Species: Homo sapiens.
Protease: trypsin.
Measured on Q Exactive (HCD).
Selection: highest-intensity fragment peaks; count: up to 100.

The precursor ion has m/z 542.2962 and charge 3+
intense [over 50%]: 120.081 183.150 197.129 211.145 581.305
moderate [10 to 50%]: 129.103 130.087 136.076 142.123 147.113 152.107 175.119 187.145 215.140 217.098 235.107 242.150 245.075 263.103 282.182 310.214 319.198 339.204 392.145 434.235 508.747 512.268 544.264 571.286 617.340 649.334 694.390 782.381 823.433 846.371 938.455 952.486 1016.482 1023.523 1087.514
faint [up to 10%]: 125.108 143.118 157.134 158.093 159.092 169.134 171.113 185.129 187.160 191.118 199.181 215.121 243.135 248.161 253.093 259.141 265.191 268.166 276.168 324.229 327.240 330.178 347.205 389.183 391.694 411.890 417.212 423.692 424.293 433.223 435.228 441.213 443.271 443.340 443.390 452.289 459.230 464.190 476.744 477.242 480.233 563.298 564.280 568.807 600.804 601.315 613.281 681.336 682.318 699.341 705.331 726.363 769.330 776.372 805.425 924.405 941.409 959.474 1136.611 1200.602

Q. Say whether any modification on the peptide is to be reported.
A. Yes. The peptide carries the following: oxidation on M9.

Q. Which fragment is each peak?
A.
y1: 147.11
y2: 248.16
y3: 319.20
y5: 571.29
y6: 699.34
y7: 846.37
y7^2+: 423.69
y8: 959.47
y8^2+: 480.23
y9: 1016.48
y9^2+: 508.75
y10: 1087.51
y10^2+: 544.26
y11: 1200.60
y11^2+: 600.80
y12^2+: 649.33
y12^3+: 433.22
b2: 215.14
y1-H2O: 129.10
y1-NH3: 130.09
y6-H2O: 681.34
y6-NH3: 682.32
y7-CH4SO: 782.38
y7-CH4SO^2+: 391.69
y9-CH4SO: 952.49
y9-CH4SO^2+: 476.74
y10-CH4SO: 1023.52
y10-CH4SO^2+: 512.27
y11-CH4SO: 1136.61
y11-CH4SO^2+: 568.81
b2-H2O: 197.13
b3-H2O: 310.21
a2: 187.15
int LAG: 242.15
int PLA: 282.18
int LPL: 324.23
int PLAG: 339.20
int IM(ox)Q: 389.18
int PLAGI: 452.29
y9-CH4SO^2+ M+1: 477.24

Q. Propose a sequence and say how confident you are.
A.
#1 LTLPLAGIM(ox)QHDATK - confident